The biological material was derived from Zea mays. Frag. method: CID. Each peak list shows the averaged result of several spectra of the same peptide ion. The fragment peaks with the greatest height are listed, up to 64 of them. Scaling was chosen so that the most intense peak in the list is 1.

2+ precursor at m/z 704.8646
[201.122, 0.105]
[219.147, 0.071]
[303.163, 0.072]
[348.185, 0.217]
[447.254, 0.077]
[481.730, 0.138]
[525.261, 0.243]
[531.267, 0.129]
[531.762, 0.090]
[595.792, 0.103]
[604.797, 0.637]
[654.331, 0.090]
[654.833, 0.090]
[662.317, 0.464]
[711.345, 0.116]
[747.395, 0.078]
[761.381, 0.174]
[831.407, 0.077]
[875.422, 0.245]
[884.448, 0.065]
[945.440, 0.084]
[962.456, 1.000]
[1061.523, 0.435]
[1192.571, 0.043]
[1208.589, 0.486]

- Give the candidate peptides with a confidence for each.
  TVFVSNVHFGSSK, high, 99%

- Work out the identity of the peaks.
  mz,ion
201.12,b2
303.16,y3-H2O
348.19,b3
447.25,b4
481.73,y9^2+
525.26,y5
531.27,y10^2+
531.76,y10^2+ isotope
595.79,y11-H2O^2+
604.80,y11^2+
654.33,y12^2+
654.83,y12^2+ isotope
662.32,y6
747.40,b7
761.38,y7
875.42,y8
884.45,b8
945.44,y9-NH3
962.46,y9
1061.52,y10
1208.59,y11

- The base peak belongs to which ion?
  At m/z 962.456 the ion is y9, which denotes the last 9 residues (SNVHFGSSK), charge 1+.

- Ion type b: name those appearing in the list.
  b2, b3, b4, b7 and b8.